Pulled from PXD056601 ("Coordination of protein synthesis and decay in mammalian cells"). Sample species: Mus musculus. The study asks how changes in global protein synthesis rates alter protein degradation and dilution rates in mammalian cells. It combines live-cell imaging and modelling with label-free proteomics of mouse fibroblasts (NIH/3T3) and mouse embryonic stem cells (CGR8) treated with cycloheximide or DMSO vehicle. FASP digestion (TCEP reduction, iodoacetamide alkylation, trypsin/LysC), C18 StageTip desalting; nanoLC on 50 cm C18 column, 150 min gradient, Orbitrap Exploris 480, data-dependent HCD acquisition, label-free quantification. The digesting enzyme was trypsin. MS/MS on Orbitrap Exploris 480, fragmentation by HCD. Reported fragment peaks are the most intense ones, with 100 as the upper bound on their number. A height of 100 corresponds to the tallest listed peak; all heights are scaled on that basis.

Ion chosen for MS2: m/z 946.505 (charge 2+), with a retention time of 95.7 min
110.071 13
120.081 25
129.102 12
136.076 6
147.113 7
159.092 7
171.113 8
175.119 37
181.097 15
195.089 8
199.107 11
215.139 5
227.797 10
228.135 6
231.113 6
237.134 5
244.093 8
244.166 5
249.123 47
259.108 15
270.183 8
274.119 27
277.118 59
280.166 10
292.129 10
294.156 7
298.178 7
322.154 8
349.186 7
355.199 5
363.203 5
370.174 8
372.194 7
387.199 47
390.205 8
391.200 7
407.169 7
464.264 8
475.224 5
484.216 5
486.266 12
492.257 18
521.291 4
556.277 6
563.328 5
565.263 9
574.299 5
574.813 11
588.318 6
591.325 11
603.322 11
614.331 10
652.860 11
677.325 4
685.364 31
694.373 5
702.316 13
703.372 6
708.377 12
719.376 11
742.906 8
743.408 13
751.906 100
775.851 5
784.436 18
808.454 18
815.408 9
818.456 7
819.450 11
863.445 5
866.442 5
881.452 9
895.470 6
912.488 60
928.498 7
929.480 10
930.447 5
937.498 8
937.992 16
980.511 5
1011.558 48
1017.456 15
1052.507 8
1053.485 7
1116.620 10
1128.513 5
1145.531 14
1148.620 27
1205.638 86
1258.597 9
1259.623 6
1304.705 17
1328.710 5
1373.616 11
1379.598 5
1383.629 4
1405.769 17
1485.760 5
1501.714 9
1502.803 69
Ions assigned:
- 175.12: y1+ +R
- 387.20: y3+ +PD
- 486.27: y4+ +V
- 614.33: y5+ +Q
- 685.36: y6+ +A
- 784.44: y7+ +V
- 912.49: y8+ +Q
- 1011.56: y9+ +V
- 1148.62: y10+ +H
- 574.81: y10++
- 1205.64: y11+ +G
- 603.32: y11++
- 1304.71: y12+ +V
- 652.86: y12++
- 1405.77: y13+ +T
- 1502.80: y14+ +P
- 751.91: y14++
- 808.45: y15++ +L
- 277.12: b2+ +EF
- 390.21: b3+ +L
- 881.45: b8+
- 980.51: b9+ +V
- 370.17: y3-NH3+
- 895.47: y8-NH3+
- 694.37: y13-H2O++
- 742.91: y14-H2O++
- 259.11: b2-H2O+
- 372.19: b3-H2O+
- 863.45: b8-H2O+
- 249.12: a2+
- 937.50: prec-H2O++
- 937.99: prec-NH3++
- 171.11: VA internal
- 181.10: PT-H2O internal
- 195.09: GH internal
- 199.11: PT internal
- 228.14: VQ internal
- 237.13: HV internal
- 280.17: PTV-H2O internal
- 294.16: VGH internal
- 298.18: PTV internal
- 355.20: PTVG internal
- 464.26: HVQV internal
- 492.26: PTVGH internal
- 591.33: PTVGHV internal
- 110.07: imm. H
- 120.08: imm. F
- 743.41: y14-H2O++ isotope
Proposed peptide: EFLPTVGHVQVAQVPDR
Confidence: 0.99
PTMs: none
Monoisotopic mass: 1890.9952 Da
Share of listed intensity explained: 71%
Measured neutral mass: 1890.995 Da